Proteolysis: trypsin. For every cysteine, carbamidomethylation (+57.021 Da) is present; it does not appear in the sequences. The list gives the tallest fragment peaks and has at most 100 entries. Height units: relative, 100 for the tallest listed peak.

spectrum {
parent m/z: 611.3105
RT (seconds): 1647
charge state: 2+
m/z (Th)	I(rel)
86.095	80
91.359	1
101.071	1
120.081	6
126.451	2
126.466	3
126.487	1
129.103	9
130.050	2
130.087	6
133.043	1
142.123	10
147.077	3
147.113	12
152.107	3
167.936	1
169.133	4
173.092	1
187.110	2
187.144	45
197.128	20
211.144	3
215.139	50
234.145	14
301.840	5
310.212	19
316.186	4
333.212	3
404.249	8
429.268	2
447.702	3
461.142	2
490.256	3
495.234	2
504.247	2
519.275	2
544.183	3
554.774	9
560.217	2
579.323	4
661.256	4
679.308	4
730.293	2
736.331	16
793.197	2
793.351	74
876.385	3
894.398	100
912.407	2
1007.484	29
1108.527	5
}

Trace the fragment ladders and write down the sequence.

Converting the precursor at m/z 611.3105 (2+) to neutral mass gives 1220.606 Da.

y ions: C-terminus first, starting mass water plus a proton (19.018):
y1 147.113: +128.095 = K
y2 234.145: +87.032 = S
y3 333.212: +99.067 = V
y4 404.249: +71.037 = A
y5 519.275: +115.026 = D
y6 679.308: +160.033 = C(+57.02)
y7 736.331: +57.023 = G
y8 793.351: +57.020 = G
y9 894.398: +101.047 = T
y10 1007.484: +113.086 = L/I
y11 1108.527: +101.043 = T
Final y -> MH+: 113.09 = L/I

b ions read from the N-terminal end; the starting point is a proton (1.007):
b2 215.139: +214.132 = possibly L/I + T (order not shown)
b4 429.268: +214.129 = possibly L/I + T (order not shown)

The assignment is LTITGGCDAVSK, and calculation gives its mass as 1220.607 Da. The ladders do not distinguish L from I.

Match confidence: almost certain, 99%
Identified fragments: 86.095 -> imm L/I, 129.103 -> y1-H2O, 130.087 -> y1-NH3, 133.043 -> imm C(cam), 147.113 -> y1, 187.144 -> a2, 197.128 -> b2-H2O, 215.139 -> b2, 234.145 -> y2, 310.212 -> b3-H2O, 316.186 -> y3-NH3, 333.212 -> y3, 404.249 -> y4, 429.268 -> b4, 447.702 -> y9 2+, 495.234 -> y10-H2O 2+, 504.247 -> y10 2+, 519.275 -> y5, 554.774 -> y11 2+, 679.308 -> y6, 736.331 -> y7, 793.351 -> y8, 876.385 -> y9-H2O, 894.398 -> y9, 1007.484 -> y10, 1108.527 -> y11